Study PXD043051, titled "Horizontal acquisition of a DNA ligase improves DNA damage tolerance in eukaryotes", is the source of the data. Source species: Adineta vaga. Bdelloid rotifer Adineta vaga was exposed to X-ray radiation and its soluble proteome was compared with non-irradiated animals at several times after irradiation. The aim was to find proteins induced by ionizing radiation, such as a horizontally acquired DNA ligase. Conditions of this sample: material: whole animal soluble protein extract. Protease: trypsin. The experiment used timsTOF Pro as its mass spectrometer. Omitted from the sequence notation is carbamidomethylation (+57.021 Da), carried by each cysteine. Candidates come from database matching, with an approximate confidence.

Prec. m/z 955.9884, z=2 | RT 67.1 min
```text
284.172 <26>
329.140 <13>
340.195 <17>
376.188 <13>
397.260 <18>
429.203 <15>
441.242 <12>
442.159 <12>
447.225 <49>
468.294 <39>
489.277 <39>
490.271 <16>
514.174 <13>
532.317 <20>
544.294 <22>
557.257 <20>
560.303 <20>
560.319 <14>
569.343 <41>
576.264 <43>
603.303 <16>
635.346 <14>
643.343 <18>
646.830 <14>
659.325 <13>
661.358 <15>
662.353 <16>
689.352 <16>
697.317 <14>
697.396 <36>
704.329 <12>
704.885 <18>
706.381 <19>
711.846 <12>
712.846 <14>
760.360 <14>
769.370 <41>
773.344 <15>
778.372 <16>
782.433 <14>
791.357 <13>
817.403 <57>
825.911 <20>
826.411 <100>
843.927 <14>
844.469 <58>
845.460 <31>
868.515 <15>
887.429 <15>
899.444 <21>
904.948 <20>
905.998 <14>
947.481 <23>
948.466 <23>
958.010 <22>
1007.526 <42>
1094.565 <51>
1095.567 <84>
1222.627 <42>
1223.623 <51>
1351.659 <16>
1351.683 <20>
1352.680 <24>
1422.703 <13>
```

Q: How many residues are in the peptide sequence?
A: Residues: 16.

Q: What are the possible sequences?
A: IFIDAEQSYFQTAIHK
Confidence: 0.99
Alternative assignments: none

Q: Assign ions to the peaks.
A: 284.172: y2; 397.260: y3; 468.294: y4; 569.343: y5; 697.396: y6; 844.469: y7; 1007.526: y8; 1094.565: y9; 1222.627: y10; 1351.659: y11; 1422.703: y12; 711.846: y12 2+; 769.370: y13 2+; 825.911: y14 2+; 899.444: y15 2+; 489.277: b4; 560.303: b5; 689.352: b6; 817.403: b7; 603.303: y10-NH3 2+; 760.360: y13-H2O 2+; 887.429: b8-NH3; 532.317: a5; 661.358: a6; 947.481: precursor-NH3 2+; 376.188: internal FID; 447.225: internal FIDA; 1223.623: y10 M+1